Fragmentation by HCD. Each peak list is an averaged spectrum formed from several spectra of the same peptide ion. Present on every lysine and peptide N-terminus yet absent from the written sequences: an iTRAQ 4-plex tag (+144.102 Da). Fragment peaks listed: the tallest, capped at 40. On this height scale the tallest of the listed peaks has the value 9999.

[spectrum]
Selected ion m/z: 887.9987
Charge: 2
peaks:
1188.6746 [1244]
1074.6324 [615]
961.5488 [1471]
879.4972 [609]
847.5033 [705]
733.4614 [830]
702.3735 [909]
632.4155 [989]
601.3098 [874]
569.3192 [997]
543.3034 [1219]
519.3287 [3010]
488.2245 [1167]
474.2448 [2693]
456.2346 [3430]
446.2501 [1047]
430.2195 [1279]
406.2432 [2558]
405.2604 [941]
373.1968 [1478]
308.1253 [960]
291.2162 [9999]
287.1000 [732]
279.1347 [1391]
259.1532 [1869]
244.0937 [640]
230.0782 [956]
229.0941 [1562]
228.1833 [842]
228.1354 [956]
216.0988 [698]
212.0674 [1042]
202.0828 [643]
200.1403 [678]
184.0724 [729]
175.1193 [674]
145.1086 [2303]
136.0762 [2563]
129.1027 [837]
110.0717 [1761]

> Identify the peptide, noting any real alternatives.
NNTININNTIIDK
Confidence: almost certain
Could also be: none

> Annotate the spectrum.
145.1086 (intact tag); 200.1403 (internal IN-CO); 216.0988 (internal NT); 228.1354 (internal IN); 229.0941 (internal NN); 259.1532 (b1); 291.2162 (y1); 373.1968 (b2); 406.2432 (y2); 446.2501 (a3); 456.2346 (b3-H2O); 474.2448 (b3); 519.3287 (y3); 569.3192 (b4-H2O); 632.4155 (y4); 733.4614 (y5); 847.5033 (y6); 879.4972 (parent-NH3++); 961.5488 (y7); 1074.6324 (y8); 1188.6746 (y9)